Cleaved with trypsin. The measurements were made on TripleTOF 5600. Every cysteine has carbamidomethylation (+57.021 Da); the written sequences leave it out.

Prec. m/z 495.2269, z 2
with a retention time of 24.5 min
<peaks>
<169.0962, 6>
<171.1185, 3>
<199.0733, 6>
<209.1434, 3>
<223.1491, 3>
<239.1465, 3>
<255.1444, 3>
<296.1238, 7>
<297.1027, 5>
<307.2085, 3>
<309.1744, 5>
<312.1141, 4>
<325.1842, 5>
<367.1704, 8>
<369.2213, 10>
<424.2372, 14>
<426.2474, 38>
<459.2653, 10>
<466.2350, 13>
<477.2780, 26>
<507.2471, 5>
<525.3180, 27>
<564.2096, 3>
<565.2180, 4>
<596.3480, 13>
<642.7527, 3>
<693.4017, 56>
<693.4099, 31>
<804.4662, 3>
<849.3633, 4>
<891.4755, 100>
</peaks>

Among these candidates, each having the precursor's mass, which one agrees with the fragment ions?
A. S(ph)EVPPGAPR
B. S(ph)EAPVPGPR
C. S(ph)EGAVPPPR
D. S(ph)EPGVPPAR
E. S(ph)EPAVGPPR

Option E.

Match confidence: confident
Matched peaks: 693.4017 -> y7, 426.2474 -> y4, 525.3180 -> y5, 466.2350 -> b5-H3PO4, 596.3480 -> y6, 369.2213 -> y3, 296.1238 -> b3-H3PO4, 169.0962 -> internal PA, 199.0733 -> b2-H3PO4, 325.1842 -> internal PAVG, 255.1444 -> y2-NH3, 564.2096 -> b5